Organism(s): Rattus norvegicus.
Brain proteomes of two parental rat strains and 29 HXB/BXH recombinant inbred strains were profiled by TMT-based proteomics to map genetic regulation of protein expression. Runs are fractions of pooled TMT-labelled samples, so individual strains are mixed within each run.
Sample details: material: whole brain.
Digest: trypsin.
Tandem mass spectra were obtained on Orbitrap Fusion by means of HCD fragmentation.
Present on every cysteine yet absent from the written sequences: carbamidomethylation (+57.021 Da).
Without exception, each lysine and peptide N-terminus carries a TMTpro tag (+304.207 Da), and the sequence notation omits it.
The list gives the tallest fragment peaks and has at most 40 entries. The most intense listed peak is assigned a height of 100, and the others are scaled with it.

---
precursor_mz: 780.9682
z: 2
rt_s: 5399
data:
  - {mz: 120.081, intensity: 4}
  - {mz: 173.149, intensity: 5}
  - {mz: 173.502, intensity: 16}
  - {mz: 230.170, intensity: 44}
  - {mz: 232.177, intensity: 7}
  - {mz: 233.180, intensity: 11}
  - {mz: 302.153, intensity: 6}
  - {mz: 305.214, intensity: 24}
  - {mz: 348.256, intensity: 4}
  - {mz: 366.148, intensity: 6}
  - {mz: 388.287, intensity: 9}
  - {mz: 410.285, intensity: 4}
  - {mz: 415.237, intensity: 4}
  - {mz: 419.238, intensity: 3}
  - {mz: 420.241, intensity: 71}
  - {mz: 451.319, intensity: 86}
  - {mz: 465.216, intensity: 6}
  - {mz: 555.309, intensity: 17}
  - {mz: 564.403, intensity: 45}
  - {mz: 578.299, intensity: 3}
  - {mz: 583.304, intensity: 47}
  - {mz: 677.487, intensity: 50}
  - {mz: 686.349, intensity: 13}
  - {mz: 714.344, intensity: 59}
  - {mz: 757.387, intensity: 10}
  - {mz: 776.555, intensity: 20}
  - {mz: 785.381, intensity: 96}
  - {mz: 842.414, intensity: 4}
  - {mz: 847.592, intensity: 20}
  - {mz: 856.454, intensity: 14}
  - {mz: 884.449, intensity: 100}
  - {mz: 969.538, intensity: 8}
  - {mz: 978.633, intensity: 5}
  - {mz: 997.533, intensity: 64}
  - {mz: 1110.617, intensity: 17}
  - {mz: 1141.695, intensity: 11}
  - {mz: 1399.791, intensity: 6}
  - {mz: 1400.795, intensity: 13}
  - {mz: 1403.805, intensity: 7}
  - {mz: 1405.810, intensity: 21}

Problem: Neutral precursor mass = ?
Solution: It comes to 1559.922 Da, via (m/z − 1.00728) × 2.

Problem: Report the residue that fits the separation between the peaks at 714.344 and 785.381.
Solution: The peaks are 71.037 apart, matching alanine (A) with residue mass 71.037.

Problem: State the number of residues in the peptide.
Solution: The peptide is 8 residues long.

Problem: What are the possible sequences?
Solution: DYMAVLIK
Est. probability: 0.99

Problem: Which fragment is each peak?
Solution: b_5 (884.45); b_4 (785.38); y_1 (451.32); b_1 (420.24); b_6 (997.53); b_3 (714.34); y_3 (677.49); b_2 (583.30); y_2 (564.40); whole tag (305.21); y_5 (847.59); y_4 (776.56); b_7 (1110.62); a_2 (555.31); a_5 (856.45); a_3 (686.35); y_7 (1141.70); a_4 (757.39); a_6 (969.54); int(YMA) (366.15); int(YMAV) (465.22); int(MAV) (302.15); y_6 (978.63); int(MAVL) (415.24)

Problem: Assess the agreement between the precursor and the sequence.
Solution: A theoretical m/z of 780.9694 puts the error at -1.5 ppm.

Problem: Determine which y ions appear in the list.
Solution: y1, y2, y3, y4, y5, y6 and y7.

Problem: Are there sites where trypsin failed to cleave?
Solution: Count: 0.